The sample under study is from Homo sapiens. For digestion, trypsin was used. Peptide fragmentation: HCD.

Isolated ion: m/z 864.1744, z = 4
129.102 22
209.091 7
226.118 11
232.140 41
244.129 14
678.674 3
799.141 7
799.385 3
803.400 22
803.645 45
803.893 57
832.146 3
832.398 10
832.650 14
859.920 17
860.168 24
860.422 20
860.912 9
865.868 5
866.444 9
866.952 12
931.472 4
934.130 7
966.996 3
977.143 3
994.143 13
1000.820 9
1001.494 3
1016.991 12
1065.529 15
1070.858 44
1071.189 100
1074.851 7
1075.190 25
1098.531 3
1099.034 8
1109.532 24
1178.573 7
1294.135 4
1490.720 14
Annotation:
232.140 y2 +GR
866.444 y14++
1016.991 y17++ +TAE
1098.531 y18++ +Y
1070.858 y27+++
832.146 y28++++ +D
244.129 b2 +KD
1074.851 b27+++
226.118 b2-H2O
859.920 precursor-NH3++++
832.398 y28++++ M+1
832.650 y28++++ M+2
860.168 precursor-NH3++++ M+1
860.422 precursor-NH3++++ M+2
866.952 y14++ M+1
1071.189 y27+++ M+1
1075.190 b27+++ M+1
Sequence: KDPNAEGRYNLYTAEGKYIFKERESFDGR - toss-up, 60%